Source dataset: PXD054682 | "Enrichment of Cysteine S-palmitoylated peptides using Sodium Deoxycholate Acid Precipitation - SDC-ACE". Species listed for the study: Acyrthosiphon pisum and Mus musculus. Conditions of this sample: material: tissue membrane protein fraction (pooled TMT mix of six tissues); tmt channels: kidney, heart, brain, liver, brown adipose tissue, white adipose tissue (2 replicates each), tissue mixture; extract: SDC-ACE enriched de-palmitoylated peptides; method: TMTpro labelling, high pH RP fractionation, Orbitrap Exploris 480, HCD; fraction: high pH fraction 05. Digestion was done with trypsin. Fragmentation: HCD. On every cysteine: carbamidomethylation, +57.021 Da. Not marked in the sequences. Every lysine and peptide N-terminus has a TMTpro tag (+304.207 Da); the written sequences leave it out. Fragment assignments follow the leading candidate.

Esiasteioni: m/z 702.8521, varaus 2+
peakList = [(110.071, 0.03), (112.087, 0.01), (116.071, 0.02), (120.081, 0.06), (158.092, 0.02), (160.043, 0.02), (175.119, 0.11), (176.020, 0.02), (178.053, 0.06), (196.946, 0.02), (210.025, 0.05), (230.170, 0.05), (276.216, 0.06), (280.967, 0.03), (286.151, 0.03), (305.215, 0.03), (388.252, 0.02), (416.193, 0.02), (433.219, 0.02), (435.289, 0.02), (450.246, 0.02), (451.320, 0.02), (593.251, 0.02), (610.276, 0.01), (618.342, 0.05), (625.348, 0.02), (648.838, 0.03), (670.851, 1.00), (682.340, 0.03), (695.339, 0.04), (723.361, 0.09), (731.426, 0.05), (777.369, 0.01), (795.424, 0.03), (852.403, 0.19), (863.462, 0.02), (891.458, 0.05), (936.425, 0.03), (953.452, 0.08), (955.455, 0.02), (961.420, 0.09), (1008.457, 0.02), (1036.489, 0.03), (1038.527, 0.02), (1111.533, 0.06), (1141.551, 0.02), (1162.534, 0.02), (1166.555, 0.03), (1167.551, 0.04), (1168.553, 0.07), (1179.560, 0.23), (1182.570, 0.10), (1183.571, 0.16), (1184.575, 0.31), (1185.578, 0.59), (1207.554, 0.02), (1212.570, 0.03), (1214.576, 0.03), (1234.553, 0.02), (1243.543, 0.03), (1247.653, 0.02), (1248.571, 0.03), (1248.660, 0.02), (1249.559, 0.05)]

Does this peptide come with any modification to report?
Yes: oxidation on M1.

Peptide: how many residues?
8 residues long.

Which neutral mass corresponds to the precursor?
1403.690 Da; that is (m/z − 1.00728) times 2.

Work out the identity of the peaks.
{"175.119": "y(1)", "450.246": "y(3)", "610.276": "y(4)", "723.361": "y(5)", "852.403": "y(6)", "953.452": "y(7)", "682.340": "b(3)", "795.424": "b(4)", "955.455": "b(5)", "158.092": "y(1)-NH3", "286.151": "y(2)-NH3", "433.219": "y(3)-NH3", "593.251": "y(4)-NH3", "936.425": "y(7)-NH3", "618.342": "b(3)-CH4SO", "731.426": "b(4)-CH4SO", "891.458": "b(5)-CH4SO", "1038.527": "b(6)-CH4SO", "1212.570": "b(7)-H2O", "670.851": "precursor-CH4SO++", "112.087": "imm. R-NH3", "120.081": "imm. F", "305.215": "intact tag"}

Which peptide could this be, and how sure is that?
{"M[+15.9949]TELCFQR": "very strong, 99%"}

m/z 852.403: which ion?
m/z 852.403 represents y(6), namely the last 6 residues (ELCFQR), charge 1+.

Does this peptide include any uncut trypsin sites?
No site was missed.

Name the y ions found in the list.
y1, y3, y4, y5, y6 and y7.